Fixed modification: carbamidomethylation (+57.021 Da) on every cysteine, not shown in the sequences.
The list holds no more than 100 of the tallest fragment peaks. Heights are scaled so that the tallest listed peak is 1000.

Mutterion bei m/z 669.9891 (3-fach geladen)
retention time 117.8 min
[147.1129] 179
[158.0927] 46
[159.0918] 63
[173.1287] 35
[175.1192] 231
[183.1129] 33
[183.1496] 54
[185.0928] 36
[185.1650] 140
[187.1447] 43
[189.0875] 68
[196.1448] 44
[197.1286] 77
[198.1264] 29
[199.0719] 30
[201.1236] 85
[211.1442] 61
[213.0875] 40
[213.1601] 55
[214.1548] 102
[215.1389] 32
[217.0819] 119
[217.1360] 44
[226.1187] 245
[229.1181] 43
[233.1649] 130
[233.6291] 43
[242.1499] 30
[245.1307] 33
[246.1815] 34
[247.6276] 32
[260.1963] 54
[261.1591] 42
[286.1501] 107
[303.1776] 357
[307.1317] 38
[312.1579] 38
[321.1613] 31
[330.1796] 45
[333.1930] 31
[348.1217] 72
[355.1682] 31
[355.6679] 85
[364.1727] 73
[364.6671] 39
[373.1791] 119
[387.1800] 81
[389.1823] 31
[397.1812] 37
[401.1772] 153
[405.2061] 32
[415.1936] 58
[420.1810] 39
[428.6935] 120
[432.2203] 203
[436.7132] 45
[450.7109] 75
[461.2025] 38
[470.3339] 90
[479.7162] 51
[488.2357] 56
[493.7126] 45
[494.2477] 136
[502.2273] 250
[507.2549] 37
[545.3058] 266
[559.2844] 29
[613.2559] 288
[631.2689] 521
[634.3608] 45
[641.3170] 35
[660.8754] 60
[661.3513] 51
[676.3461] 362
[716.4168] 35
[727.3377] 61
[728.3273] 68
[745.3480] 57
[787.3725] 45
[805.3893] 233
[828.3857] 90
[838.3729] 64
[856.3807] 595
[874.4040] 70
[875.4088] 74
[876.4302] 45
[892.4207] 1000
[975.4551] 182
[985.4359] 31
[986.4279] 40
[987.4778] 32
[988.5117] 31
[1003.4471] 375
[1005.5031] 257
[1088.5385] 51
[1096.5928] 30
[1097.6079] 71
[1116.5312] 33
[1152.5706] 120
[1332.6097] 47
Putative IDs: {"ETREDPQFISEMIEQR": "99%"}
PTMs: none
Precursor mass error: +4.3 ppm
Observed mass: 2006.945 Da
Peak annotations:
892.42 y7
856.38 b7
631.27 b5
1003.45 b8
676.35 y5
303.18 y2
613.26 b5-H2O
545.31 y4
1005.50 y8
502.23 b8++
226.12 int PQ
805.39 y6
175.12 y1
432.22 y3
975.46 a8
401.18 int RED
494.25 y8-H2O++
233.16 int FI-CO
1152.57 y9
428.69 b7++
217.08 int SE
286.15 y2-NH3
828.39 a7
201.12 int IS
875.41 y7-H2O isotope
348.12 int SEM
874.40 y7-H2O
728.33 b6
189.09 int SE-CO
838.37 b7-H2O
415.19 y3-NH3
1088.54 a9
1332.61 b11
158.09 y1-NH3
493.71 b8-NH3++
787.37 y6-H2O
217.14 int MI-CO
261.16 int FI
213.09 b2-H2O
986.43 b8-NH3
364.67 b6++
420.18 b7-NH3++
307.13 b5-H2O++
173.13 int IS-CO
1116.53 b9
183.11 int IS-H2O
245.13 int MI
985.44 b8-H2O
199.07 int SE-H2O

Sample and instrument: Species listed for the study: Caenorhabditis elegans and Homo sapiens. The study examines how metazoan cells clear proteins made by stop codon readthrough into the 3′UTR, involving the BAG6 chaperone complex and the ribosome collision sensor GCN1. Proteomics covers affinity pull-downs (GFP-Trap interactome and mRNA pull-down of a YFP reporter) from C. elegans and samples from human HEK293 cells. The protease used was trypsin. Which instrument and fragmentation? Q Exactive HF and HCD.